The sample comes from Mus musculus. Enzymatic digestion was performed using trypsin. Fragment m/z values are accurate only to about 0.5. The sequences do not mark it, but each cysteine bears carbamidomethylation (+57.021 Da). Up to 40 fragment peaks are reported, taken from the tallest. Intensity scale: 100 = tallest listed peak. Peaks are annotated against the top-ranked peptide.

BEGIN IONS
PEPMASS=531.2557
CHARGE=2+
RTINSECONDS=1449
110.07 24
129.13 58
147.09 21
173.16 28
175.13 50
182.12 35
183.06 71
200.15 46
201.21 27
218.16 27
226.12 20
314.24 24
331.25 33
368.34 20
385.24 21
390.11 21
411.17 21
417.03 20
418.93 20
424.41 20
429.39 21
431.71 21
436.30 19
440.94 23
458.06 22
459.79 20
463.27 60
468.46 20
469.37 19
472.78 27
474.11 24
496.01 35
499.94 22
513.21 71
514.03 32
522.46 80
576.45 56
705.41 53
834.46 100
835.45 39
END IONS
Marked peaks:
| m/z | ion |
|---|---|
| 175.13 | y1 |
| 200.15 | a2 |
| 463.27 | y3 |
| 522.46 | precursor-H2O^2 |
| 576.45 | y4 |
| 705.41 | y5 |
| 834.46 | y6 |
| 835.45 | y6 M+1 |
Ranking: {"QVEELCQR": 0.99}
Chemical formula: C42H72N14O16S | Precursor error: -0.3 ppm | Matched intensity: 35% | Cleavages seen: 5 of 7 | Source protein: E3 ubiquitin-protein ligase BRE1B (Rnf40, Q3U319) | Residues: 205-212 | Taxon: Mus musculus | Neutral mass: 1060.497 Da